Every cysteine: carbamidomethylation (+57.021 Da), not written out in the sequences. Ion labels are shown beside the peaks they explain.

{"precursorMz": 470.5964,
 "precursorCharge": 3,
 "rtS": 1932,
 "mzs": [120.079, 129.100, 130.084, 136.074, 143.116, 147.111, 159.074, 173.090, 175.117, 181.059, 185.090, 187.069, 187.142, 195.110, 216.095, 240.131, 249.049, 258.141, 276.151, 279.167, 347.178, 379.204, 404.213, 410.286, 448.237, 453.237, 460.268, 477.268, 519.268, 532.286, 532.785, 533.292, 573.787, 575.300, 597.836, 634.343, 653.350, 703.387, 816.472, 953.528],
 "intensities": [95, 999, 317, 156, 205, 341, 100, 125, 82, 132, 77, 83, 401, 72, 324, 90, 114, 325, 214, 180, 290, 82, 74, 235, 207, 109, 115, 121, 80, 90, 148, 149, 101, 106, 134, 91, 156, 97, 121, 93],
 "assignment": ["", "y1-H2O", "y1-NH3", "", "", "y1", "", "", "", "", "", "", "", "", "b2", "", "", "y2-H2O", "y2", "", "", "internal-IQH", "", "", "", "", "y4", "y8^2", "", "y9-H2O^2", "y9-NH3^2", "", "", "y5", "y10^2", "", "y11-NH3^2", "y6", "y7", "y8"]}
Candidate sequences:
1. SQIQHLKDAIEK 99%
Modifications: none
Elemental formula: C61H104N18O20
Calculated monoisotopic mass: 1408.7674 Da
Mass error: -0.0 ppm
Intensity explained: 54%
Observed mass: 1408.767 Da
Order not shown by the fragments: S1-Q2, I3-Q4, A9-I10

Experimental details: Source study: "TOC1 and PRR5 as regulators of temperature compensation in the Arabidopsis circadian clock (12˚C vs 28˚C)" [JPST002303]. The sample derives from Arabidopsis thaliana. Digest: trypsin. The instrument was Orbitrap Exploris 480, and the fragmentation method was HCD.